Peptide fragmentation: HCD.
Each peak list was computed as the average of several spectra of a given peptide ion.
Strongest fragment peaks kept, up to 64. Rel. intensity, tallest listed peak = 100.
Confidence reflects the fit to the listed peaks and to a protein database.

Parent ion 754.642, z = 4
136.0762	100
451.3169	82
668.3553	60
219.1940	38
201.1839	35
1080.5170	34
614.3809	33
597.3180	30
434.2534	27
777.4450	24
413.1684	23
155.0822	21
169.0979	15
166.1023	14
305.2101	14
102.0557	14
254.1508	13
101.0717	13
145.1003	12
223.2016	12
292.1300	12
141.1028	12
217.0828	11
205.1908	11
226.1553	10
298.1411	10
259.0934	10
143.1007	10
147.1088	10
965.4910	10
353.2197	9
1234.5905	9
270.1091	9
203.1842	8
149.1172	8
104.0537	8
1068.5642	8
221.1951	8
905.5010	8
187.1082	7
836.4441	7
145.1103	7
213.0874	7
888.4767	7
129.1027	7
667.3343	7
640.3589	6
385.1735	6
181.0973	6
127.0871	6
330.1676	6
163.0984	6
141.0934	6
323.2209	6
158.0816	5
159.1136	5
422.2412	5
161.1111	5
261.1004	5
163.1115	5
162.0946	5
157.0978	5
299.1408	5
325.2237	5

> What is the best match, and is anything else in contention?
(itraq8)-EYAPAEDPGVVSVSEIYQYYK(itraq8)
Probability correct: 0.99

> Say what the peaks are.
101.07 imm Q, 102.06 imm E, 127.09 int(PG-CO), 129.10 int(GV-CO), 136.08 imm Y, 141.10 int(AP-CO), 155.08 int(PG), 157.10 int(GV), 159.11 int(VS-CO), 169.10 int(AP), 187.11 int(VS), 213.09 int(DP), 217.08 int(SE), 254.15 int(PGV), 270.11 int(DPG), 292.13 int(YQ), 298.14 int(PAE), 299.14 int(PAE) isotope, 305.21 tag ion, 330.17 int(SEI), 353.22 int(PGVV), 413.17 int(PAED), 434.25 b_1, 451.32 y_1, 597.32 b_2, 614.38 y_2, 640.36 a_3, 668.36 b_3, 777.45 y_3, 836.44 b_5, 888.48 y_4-NH3, 905.50 y_4, 965.49 b_6, 1068.56 y_5, 1080.52 b_7, 1234.59 b_9

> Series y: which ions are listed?
y1, y2, y3, y4 and y5.

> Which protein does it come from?
Transaldolase B (talB, P0A870), residues 194 to 214.